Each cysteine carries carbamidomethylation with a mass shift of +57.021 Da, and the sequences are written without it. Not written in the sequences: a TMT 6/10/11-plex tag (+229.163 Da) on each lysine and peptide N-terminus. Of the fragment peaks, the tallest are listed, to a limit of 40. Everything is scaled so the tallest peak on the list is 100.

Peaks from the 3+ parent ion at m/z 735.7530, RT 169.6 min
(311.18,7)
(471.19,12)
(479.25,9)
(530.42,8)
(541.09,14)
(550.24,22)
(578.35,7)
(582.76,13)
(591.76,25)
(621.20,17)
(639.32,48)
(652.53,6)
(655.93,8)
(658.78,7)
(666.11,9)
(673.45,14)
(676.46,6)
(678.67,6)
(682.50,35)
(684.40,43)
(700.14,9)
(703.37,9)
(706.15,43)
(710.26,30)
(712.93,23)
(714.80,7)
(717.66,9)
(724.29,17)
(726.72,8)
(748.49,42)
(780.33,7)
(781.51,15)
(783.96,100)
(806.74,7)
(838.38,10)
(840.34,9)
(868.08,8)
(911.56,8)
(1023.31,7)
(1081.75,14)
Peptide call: VALDIVAGLTQGGAAPAPAAAAA
Probability correct: 0.90
Monoisotopic mass: 2204.2368 Da
Matched intensity: 56%
Source protein: NAD(P) transhydrogenase, mitochondrial (PAPYR_8461, B0F474)
Location: 489-511
Taxon: Paratrimastix pyriformis
Peak assignments:
y6+ 471.19
y8+ 639.32
y9+ 710.26
y10+ 781.51
y11+ 838.38
b6+ 840.34
b7+ 911.56
b9+ 1081.75
b11++ 655.93
b12++ 684.40
b13++ 712.93
b14++ 748.49
b15++ 783.96
b17++ 868.08
y8-H2O+ 621.20

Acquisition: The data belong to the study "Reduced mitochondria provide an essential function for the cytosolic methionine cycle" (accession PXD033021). The sample comes from Paratrimastix pyriformis. Sample conditions: material: cells; tmt channels: differential centrifugation subcellular fractions (LOPIT). Digestion: trypsin. Fragmentation was carried out by CID, with Orbitrap Fusion as the instrument. MS2 resolution: low (0.5 m/z tolerance).